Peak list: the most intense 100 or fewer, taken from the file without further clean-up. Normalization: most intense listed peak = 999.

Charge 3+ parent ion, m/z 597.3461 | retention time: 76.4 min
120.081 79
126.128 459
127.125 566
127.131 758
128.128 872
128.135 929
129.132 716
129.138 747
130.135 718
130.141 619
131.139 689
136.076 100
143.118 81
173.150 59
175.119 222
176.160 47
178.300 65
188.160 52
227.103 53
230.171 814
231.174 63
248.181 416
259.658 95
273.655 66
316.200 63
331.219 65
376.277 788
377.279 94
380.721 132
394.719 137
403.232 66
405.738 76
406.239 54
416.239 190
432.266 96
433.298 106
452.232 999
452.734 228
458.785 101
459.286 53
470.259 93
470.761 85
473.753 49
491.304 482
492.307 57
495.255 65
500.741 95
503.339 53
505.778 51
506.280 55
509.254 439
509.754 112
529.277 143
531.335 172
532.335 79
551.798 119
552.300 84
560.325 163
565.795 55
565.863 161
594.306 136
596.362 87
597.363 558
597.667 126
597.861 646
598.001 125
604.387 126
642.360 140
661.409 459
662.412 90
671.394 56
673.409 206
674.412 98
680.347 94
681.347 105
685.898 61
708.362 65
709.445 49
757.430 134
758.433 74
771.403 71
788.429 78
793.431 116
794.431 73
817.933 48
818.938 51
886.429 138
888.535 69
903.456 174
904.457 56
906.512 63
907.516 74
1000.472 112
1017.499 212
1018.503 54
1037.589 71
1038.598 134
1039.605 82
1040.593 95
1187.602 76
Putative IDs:
- [+229.1629]-TGTALHEAALYGK[+229.1629]: 0.99
Chemical formula: C75[13C]8H134N18[15N]2O23
Mass error: +1.4 ppm
Intensity explained: 49%
Backbone bonds with an ion: 9 of 12
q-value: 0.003
Protein: Caskin-2 (Caskin2, Q8VHK1)
Organism: Mus musculus
Residues the ladder does not order: G2-A4, L10-Y11
Interpreted peaks:
reporter ion 126.128
reporter ion 127.125
reporter ion 127.131
reporter ion 128.128
reporter ion 128.135
reporter ion 129.132
reporter ion 129.138
reporter ion 130.135
reporter ion 130.141
reporter ion 131.139
imm(Y) 136.076
cleaved tag 230.171
cleaved tag M+1 231.174
b(1) 331.219
y(1) 376.277
y(1) M+1 377.279
b(6)++ 405.738
b(6)++ M+1 406.239
y(2) 433.298
b(7)++ 470.259
b(7)++ M+1 470.761
b(8)++ 505.778
b(8)++ M+1 506.280
b(4) 560.325
b(5) 673.409
b(5) M+1 674.412
y(4) 709.445

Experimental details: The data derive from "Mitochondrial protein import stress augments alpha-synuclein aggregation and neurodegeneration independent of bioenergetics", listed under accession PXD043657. The biological material was derived from Mus musculus. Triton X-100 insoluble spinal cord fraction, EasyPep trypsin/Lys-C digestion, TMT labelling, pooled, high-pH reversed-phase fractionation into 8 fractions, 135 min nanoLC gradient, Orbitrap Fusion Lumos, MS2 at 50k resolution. Sample details: material: spinal cord, Triton X-100 insoluble fraction; extract: 0.5% Triton X-100 insoluble fraction. Digestion: trypsin. Recorded on Orbitrap Fusion Lumos.